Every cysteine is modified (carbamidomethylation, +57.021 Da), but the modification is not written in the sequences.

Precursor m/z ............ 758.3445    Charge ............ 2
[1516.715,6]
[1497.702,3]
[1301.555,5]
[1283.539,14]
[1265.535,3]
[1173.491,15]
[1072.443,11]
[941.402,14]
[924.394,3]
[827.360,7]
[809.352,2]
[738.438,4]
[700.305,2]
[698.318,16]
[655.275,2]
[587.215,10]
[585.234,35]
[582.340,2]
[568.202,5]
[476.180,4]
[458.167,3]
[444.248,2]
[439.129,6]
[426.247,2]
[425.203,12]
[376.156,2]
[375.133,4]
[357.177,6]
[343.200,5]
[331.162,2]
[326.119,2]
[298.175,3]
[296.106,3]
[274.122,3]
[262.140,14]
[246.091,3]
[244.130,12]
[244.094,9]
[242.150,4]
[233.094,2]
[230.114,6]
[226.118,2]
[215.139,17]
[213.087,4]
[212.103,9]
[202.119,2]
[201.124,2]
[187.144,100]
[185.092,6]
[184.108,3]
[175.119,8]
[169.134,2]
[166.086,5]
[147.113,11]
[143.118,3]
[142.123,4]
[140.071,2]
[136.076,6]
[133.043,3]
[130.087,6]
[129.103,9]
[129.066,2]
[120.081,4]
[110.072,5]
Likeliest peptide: TIQTMNEICYDK
Certainty: 99%
Could also be: none found
Modified residues: only the fixed ones
Molecular formula: C63H102N16O23S2
Theoretical neutral mass: 1514.6745 Da
Precursor mass error: -0.0 ppm
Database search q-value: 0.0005
Neutral mass: 1514.674 Da
Fragment annotation: 129.10 -> y1-H2O | 130.09 -> y1-NH3 | 133.04 -> imm. C(cam) | 136.08 -> imm. Y | 147.11 -> y1 | 187.14 -> a2 | 202.12 -> internal QT-CO | 212.10 -> internal QT-H2O | 215.14 -> b2 | 230.11 -> internal QT | 233.09 -> internal TM | 242.15 -> internal IQ | 244.09 -> internal NE | 244.13 -> y2-H2O | 246.09 -> internal MN | 262.14 -> y2 | 274.12 -> internal IC | 343.20 -> b3 | 357.18 -> internal NEI | 375.13 -> internal MNE | 425.20 -> y3 | 439.13 -> internal CYD | 444.25 -> b4 | 476.18 -> internal TMNE | 568.20 -> y4-NH3 | 585.23 -> y4 | 698.32 -> y5 | 809.35 -> y6-H2O | 827.36 -> y6 | 941.40 -> y7 | 1072.44 -> y8 | 1173.49 -> y9 | 1283.54 -> y10-H2O | 1301.56 -> y10

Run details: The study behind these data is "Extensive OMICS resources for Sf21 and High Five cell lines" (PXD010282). The study covers Spodoptera frugiperda and Trichoplusia ni. Conditions of this sample: strain: Sf21; material: cells; extract: tryptic peptides, high pH reversed-phase prefractionated; method: MaxQuant Andromeda peak list, HCD FTMS. The peptides result from digestion with trypsin. Note that fragments of known charge are reported as if singly charged.